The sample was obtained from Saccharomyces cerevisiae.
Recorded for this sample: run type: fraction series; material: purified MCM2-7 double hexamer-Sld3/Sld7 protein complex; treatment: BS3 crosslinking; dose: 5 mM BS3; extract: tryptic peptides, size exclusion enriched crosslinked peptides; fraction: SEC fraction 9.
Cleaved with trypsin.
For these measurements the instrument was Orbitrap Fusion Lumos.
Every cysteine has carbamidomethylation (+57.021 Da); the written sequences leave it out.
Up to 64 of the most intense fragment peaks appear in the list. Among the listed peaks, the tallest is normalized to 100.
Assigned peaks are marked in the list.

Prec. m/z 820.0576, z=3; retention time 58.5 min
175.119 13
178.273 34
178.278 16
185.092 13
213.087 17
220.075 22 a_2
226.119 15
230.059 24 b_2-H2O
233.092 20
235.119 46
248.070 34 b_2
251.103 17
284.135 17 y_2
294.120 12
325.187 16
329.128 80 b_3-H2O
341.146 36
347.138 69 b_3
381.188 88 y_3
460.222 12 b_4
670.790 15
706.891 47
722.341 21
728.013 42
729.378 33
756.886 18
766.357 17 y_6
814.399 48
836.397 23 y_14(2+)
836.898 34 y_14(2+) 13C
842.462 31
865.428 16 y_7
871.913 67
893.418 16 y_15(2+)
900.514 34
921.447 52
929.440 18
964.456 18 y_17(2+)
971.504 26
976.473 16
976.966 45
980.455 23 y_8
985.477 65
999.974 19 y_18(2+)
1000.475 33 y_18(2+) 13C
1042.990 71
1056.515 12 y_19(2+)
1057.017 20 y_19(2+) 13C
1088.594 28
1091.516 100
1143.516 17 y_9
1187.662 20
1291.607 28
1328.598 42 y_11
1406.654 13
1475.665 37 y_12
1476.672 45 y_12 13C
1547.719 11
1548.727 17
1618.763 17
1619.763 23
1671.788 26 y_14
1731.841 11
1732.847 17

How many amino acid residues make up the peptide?
22 residues in total.

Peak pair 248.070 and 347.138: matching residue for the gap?
The gap equals 99.068 and corresponds to valine (V), which has a residue mass of 99.068.

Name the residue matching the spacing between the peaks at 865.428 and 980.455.
Measured gap 115.027 versus residue mass 115.027: a match to aspartate (D).

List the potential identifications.
CSVIAAANPVFGQYDVNRDPHQ
Confidence: confident
Next best: none close

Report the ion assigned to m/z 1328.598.
Peak at m/z 1328.598, assigned y_11: the last 11 residues (GQYDVNRDPHQ), charge 1+.